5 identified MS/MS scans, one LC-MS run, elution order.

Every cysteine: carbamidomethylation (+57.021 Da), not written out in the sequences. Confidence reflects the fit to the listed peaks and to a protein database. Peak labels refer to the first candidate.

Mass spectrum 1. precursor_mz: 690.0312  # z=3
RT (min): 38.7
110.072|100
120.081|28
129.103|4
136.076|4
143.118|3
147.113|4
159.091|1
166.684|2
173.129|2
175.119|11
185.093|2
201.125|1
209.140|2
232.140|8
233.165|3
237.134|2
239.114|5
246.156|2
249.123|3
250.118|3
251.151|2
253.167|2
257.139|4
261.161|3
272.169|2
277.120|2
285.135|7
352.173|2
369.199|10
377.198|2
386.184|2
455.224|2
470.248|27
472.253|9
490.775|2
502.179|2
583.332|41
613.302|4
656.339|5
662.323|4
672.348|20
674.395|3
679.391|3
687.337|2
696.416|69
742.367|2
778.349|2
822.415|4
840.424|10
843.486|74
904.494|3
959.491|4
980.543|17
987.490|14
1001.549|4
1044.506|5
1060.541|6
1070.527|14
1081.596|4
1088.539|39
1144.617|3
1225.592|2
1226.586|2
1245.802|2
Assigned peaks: 110.072 is imm. H, 120.081 is imm. F, 173.129 is internal SL-CO, 175.119 is y1, 185.093 is internal PS, 201.125 is internal SL, 232.140 is y2, 233.165 is internal FL-CO, 239.114 is internal TH, 249.123 is internal FT, 257.139 is internal HF-CO, 261.161 is internal FL, 285.135 is internal HF, 352.173 is y3-NH3, 369.199 is y3, 377.198 is b7²⁺, 386.184 is internal FTH, 455.224 is b4-NH3, 470.248 is y4, 472.253 is b4, 490.775 is y8²⁺, 583.332 is y5, 613.302 is b11²⁺, 656.339 is b6, 679.391 is y6-NH3, 696.416 is y6, 822.415 is b8-H2O, 840.424 is b8, 843.486 is y7, 959.491 is a9, 980.543 is y8, 987.490 is b9, 1060.541 is a10, 1070.527 is b10-H2O, 1081.596 is y9, 1088.539 is b10, 1225.592 is b11, 1226.586 is b11+i
Peptide: N[Deamidated]SLRPSPSFTHFLLTHGR (confident)
Bonds covered: 13 of 17

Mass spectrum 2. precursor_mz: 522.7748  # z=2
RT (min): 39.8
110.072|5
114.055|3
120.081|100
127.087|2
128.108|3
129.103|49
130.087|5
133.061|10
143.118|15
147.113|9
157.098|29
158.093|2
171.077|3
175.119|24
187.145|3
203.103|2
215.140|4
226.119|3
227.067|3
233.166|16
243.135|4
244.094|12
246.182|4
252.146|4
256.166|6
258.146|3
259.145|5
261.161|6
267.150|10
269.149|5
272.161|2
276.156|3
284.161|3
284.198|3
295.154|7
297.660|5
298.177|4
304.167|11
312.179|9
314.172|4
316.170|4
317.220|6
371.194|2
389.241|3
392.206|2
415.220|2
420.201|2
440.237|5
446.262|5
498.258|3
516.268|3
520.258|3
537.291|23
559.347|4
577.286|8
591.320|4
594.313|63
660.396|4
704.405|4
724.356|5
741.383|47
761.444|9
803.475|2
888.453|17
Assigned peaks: 110.072 is imm. H, 120.081 is imm. F, 129.103 is a1, 157.098 is b1, 158.093 is y1-NH3, 175.119 is y1, 226.119 is internal PQ, 269.149 is y4²⁺, 295.154 is y2-NH3, 297.660 is y5²⁺, 304.167 is b2, 312.179 is y2, 371.194 is y6²⁺, 420.201 is internal GPQH, 440.237 is y3, 537.291 is y4, 577.286 is y5-NH3, 594.313 is y5, 724.356 is y6-NH3, 741.383 is y6, 888.453 is y7
Peptide: [Carbamyl]-LFFGPQHR (confident)
Bonds covered: 7 of 7

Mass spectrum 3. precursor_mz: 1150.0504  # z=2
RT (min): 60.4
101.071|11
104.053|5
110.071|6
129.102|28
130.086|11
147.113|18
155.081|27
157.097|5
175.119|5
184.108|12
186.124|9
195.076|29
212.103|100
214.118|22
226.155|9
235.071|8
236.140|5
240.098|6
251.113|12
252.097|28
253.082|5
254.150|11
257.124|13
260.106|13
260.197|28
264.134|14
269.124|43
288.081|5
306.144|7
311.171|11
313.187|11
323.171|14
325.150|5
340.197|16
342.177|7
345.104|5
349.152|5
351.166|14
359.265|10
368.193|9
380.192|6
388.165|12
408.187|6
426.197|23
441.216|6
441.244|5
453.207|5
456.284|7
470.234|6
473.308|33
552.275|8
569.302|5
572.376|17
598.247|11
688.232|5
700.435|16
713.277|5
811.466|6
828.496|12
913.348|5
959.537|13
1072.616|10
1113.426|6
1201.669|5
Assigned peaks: 101.071 is imm. Q, 104.053 is imm. M, 129.102 is y1-H2O, 130.086 is y1-NH3, 147.113 is y1, 155.081 is internal PG, 157.097 is internal GV, 184.108 is a2, 186.124 is internal VN-CO, 195.076 is b2-NH3, 212.103 is b2, 214.118 is internal VN, 251.113 is b3-H2O, 252.097 is b3-NH3, 254.150 is internal PGV, 257.124 is internal QQ, 260.106 is internal MQ, 260.197 is y2, 269.124 is b3, 288.081 is internal N[Deamidated]GD, 311.171 is internal PGVG, 313.187 is internal VNV, 340.197 is a4, 342.177 is internal QVN, 345.104 is internal GN[Deamidated]GD, 351.166 is b4-NH3, 359.265 is y3, 368.193 is b4, 388.165 is internal MQQ, 408.187 is b5-NH3, 426.197 is internal PGVGN[Deamidated], 441.244 is internal QVNV, 456.284 is y4-NH3, 470.234 is internal QQVN, 473.308 is y4, 572.376 is y5, 700.435 is y6, 811.466 is y7-NH3, 828.496 is y7, 959.537 is y8, 1072.616 is y9, 1201.669 is y10
Peptide: NPGVGN[Deamidated]GDDEAAELMQQVNVLK (fairly confident)
Bonds covered: 13 of 21

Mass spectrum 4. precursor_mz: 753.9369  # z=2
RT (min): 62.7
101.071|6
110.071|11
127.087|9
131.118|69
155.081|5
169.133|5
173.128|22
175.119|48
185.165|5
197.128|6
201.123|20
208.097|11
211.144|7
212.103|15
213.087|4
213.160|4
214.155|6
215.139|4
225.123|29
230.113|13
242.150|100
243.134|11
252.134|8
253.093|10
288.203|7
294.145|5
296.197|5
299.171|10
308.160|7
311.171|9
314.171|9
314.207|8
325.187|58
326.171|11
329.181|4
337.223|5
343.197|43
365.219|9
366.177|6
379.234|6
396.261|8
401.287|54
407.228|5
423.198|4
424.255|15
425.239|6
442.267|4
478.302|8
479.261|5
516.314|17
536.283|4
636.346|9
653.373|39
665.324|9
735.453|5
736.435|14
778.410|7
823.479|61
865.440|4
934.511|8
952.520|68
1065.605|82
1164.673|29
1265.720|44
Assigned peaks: 101.071 is imm. Q, 110.071 is imm. H, 173.128 is internal TV-CO, 175.119 is y1, 185.165 is internal VL-CO, 201.123 is internal TV, 212.103 is internal QT-H2O, 213.160 is internal VL, 214.155 is a2, 215.139 is internal LE-CO, 225.123 is b2-NH3, 230.113 is internal QT, 242.150 is b2, 243.134 is internal LE, 253.093 is internal HD, 288.203 is y2, 296.197 is internal TVL-H2O, 311.171 is internal QTV-H2O, 314.171 is internal LEA, 314.207 is internal TVL, 325.187 is b3-H2O, 326.171 is b3-NH3, 329.181 is internal QTV, 343.197 is b3, 366.177 is internal HDL, 401.287 is y3, 423.198 is internal AVHD, 424.255 is b4-H2O, 425.239 is b4-NH3, 442.267 is b4, 479.261 is internal HDLL, 516.314 is y4, 636.346 is y5-NH3, 653.373 is y5, 823.479 is y7, 934.511 is y8-H2O, 952.520 is y8, 1065.605 is y9, 1164.673 is y10, 1265.720 is y11
Peptide: LQTVLEAVHDLLR (confident)
Bonds covered: 10 of 12

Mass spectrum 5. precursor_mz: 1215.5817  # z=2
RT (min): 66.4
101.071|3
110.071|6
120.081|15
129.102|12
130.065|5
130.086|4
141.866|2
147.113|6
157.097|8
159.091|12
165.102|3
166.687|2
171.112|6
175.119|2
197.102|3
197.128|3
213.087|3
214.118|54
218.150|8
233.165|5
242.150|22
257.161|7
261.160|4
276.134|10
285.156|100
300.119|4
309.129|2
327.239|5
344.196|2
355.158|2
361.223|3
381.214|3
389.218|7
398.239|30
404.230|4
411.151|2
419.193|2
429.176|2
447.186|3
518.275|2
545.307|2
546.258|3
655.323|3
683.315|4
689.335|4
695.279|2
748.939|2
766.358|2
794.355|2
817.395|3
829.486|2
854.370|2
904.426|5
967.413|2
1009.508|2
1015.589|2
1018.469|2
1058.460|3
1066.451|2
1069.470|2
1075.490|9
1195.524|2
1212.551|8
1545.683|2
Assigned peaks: 101.071 is imm. Q, 110.071 is imm. H, 120.081 is imm. F, 129.102 is a1, 130.086 is y1-NH3, 147.113 is y1, 157.097 is b1, 159.091 is imm. W, 213.087 is internal PD, 214.118 is b2, 218.150 is y2, 233.165 is internal LF-CO, 242.150 is internal GAL, 257.161 is a3, 261.160 is internal LF, 276.134 is internal FQ, 285.156 is b3, 300.119 is internal PDS, 309.129 is internal HGN, 389.218 is internal LFQ, 398.239 is b4, 404.230 is y3, 447.186 is internal PDSF, 518.275 is y4, 545.307 is b5, 546.258 is internal PDSFV, 683.315 is internal PDSFVH, 689.335 is y6, 817.395 is y8, 904.426 is y9, 1018.469 is y10, 1058.460 is y11-NH3, 1075.490 is y11, 1195.524 is y12-NH3, 1212.551 is y12
Peptide: [Carbamyl]-LGALFQPDSFVHGNSGAGNNWAK (confident)
Bonds covered: 15 of 22

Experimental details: Organism: Homo sapiens. Experimental condition: clinical group: histologically normal; time: adult; material: platelets; extract: basic reversed-phase peptide fractionation; method: basic reversed-phase fractionation, LTQ Orbitrap Velos; fraction: 03. The proteins were cleaved with trypsin. How were the ions fragmented? By HCD.